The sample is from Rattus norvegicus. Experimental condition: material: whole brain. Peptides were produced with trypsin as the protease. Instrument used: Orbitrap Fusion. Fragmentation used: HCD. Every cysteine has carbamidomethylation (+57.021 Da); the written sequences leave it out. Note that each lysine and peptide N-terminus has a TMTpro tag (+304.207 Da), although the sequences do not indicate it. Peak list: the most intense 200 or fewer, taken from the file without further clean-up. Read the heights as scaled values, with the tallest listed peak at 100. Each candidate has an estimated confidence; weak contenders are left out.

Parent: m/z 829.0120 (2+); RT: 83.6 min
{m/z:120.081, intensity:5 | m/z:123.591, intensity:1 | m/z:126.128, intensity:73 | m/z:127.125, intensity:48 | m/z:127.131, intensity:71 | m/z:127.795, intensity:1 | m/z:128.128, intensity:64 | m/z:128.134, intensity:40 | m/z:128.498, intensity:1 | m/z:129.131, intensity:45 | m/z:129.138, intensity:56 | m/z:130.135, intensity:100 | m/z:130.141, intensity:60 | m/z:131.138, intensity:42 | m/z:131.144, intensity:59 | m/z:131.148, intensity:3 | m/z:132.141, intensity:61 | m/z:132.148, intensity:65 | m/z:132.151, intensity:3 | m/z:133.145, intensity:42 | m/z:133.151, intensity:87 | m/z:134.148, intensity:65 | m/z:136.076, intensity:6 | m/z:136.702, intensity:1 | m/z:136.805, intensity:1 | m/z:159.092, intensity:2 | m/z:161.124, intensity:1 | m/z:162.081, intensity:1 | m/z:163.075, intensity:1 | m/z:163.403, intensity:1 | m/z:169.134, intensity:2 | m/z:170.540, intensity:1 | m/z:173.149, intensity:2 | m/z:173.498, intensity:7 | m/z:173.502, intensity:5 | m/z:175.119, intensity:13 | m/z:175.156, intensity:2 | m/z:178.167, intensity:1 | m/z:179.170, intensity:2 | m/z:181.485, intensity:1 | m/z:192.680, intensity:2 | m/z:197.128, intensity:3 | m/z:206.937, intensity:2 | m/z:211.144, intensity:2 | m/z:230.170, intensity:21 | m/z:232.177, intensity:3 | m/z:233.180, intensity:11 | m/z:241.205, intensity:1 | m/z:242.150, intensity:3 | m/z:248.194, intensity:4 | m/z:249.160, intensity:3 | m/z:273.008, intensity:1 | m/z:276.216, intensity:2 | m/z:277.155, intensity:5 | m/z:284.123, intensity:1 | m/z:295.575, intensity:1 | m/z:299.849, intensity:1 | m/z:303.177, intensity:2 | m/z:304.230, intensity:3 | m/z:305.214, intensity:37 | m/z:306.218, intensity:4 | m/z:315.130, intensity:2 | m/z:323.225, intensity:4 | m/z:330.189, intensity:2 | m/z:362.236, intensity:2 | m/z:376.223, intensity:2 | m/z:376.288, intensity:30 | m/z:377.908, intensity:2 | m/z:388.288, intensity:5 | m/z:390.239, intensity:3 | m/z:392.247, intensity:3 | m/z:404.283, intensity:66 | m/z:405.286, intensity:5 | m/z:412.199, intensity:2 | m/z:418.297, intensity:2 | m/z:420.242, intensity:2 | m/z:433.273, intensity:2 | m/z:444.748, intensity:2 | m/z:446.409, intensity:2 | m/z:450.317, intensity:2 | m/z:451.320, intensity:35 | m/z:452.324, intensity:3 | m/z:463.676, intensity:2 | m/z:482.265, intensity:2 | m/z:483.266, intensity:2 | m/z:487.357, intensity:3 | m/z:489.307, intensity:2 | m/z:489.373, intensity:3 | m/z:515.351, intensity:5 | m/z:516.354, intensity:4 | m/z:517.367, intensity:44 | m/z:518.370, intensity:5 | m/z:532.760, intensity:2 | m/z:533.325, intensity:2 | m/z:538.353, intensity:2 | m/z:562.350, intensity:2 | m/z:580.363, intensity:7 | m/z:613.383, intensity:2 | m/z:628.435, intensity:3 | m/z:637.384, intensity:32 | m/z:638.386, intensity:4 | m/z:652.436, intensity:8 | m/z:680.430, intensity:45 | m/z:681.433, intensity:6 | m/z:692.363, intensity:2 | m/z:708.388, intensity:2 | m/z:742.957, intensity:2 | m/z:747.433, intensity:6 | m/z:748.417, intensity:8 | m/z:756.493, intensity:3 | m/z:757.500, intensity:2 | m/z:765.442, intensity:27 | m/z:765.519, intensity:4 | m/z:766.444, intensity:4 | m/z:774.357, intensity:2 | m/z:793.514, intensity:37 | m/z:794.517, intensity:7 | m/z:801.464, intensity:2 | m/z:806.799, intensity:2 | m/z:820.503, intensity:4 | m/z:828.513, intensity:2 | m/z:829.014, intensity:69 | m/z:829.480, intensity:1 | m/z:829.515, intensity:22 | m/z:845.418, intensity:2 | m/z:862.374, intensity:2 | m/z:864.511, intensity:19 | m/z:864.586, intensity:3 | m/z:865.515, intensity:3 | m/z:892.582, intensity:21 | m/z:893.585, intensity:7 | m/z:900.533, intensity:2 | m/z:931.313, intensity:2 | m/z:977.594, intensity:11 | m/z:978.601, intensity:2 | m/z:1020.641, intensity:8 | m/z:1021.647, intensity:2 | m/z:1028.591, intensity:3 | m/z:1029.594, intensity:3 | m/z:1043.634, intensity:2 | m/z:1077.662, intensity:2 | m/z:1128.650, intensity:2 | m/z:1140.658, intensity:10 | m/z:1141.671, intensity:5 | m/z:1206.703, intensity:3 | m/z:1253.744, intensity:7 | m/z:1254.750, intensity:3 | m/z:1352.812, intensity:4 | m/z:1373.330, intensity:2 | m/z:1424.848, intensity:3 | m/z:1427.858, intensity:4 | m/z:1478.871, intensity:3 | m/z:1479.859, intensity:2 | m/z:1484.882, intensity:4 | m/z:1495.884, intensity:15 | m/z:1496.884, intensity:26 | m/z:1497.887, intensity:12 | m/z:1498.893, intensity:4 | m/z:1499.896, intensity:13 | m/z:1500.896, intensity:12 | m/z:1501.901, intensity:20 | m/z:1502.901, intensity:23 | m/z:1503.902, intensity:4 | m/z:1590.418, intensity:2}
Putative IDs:
#1 VLYLVQGEK (confidence 0.99)
Modified residues: only the fixed ones; Formula: C65[13C]14H131N13[15N]4O20; Monoisotopic mass: 1656.0107 Da; Cleavages seen: 8 of 8; Species: Rattus norvegicus; Precursor neutral mass: 1656.009 Da; Order not fixed by the main ion series: none
Fragment annotation:
126.128,reporter ion
127.125,reporter ion
127.131,reporter ion
128.128,reporter ion
128.134,reporter ion
129.131,reporter ion
129.138,reporter ion
130.135,reporter ion
130.141,reporter ion
131.138,reporter ion
131.144,reporter ion
131.148,reporter ion
132.141,reporter ion
132.148,reporter ion
132.151,reporter ion
133.145,reporter ion
133.151,reporter ion
134.148,reporter ion
136.076,imm Y
249.160,internal LY-28
277.155,internal LY
305.214,tag ion
306.218,tag ion M+1
315.130,internal QGE
376.223,internal YLV
376.288,a1
390.239,internal LYL
404.283,b1
405.286,b1 M+1
451.320,y1
452.324,y1 M+1
489.307,internal LYLV
489.373,a2
517.367,b2
518.370,b2 M+1
562.350,y2-18
580.363,y2
637.384,y3
638.386,y3 M+1
652.436,a3
680.430,b3
681.433,b3 M+1
747.433,y4-18
748.417,y4-17
765.442,y4
765.519,a4
766.444,y4 M+1
793.514,b4
794.517,b4 M+1
820.503,p-17^2+
829.014,p^2+
829.515,p^2+ M+1
864.511,y5
864.586,a5
865.515,y5 M+1
892.582,b5
893.585,b5 M+1
977.594,y6
978.601,y6 M+1
1020.641,b6
1021.647,b6 M+1
1077.662,b7
1140.658,y7
1141.671,y7 M+1
1206.703,b8
1253.744,y8
1254.750,y8 M+1